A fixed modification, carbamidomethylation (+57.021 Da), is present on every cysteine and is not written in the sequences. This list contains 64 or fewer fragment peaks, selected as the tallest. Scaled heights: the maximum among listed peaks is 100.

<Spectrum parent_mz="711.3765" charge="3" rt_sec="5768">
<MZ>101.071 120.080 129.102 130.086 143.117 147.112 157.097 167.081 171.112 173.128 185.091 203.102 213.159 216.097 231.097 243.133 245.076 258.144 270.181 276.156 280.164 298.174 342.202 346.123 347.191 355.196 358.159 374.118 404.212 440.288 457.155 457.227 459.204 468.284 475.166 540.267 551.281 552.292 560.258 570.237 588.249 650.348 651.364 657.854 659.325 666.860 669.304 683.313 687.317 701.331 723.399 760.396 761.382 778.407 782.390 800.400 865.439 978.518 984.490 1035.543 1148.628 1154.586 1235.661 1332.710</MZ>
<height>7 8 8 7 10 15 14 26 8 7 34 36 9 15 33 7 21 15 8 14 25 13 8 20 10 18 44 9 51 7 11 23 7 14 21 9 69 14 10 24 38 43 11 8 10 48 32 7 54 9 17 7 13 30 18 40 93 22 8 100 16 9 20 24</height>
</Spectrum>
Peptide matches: {"TEDELVLPSIGLSQVFGAEK": "very strong, 99%"}
Theoretical neutral mass: 2131.1049 Da
Precursor mass error: +1.3 ppm
Share of listed intensity explained: 94%
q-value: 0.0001
Order not shown by the fragments: T1-E2
Identified fragments:
- 147.112: y1 +K
- 276.156: y2 +E
- 347.191: y3 +A
- 404.212: y4 +G
- 551.281: y5 +F
- 650.348: y6 +V
- 778.407: y7 +Q
- 865.439: y8 +S
- 978.518: y9 +L
- 1035.543: y10 +G
- 1148.628: y11 +I
- 1235.661: y12 +S
- 1332.710: y13 +P
- 666.860: y13++
- 723.399: y14++ +L
- 231.097: b2 +TE
- 346.123: b3 +D
- 475.166: b4 +E
- 588.249: b5 +L
- 687.317: b6 +V
- 800.400: b7 +L
- 984.490: b9 +PS
- 1154.586: b11 +IG
- 129.102: y1-H2O
- 130.086: y1-NH3
- 258.144: y2-H2O
- 760.396: y7-H2O
- 761.382: y7-NH3
- 657.854: y13-H2O++
- 457.155: b4-H2O
- 570.237: b5-H2O
- 669.304: b6-H2O
- 782.390: b7-H2O
- 203.102: a2
- 560.258: a5
- 659.325: a6
- 143.117: int IG-CO
- 157.097: int PS-CO
- 167.081: int PS-H2O
- 171.112: int IG
- 185.091: int PS
- 213.159: int LV
- 216.097: int SQ
- 243.133: int EL
- 245.076: int ED
- 280.164: int LPS-H2O
- 298.174: int LPS
- 342.202: int ELV
- 355.196: int PSIG
- 358.159: int DEL
- 374.118: int EDE
- 457.227: int DELV
- 468.284: int PSIGL
- 101.071: immonium Q
- 120.080: immonium F

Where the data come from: Sampled organism(s): Marchantia polymorpha. Experimental condition: run type: fraction series; material: thallus with rhizoids; pooled conditions: Tak-1, Tak-2, Mpfer-1, Mpmri-1; extract: strong cation exchange fractionation; fraction: SCX fraction 5. Enzyme used for proteolysis: trypsin. Instrument: Q Exactive Plus (fragmentation by HCD).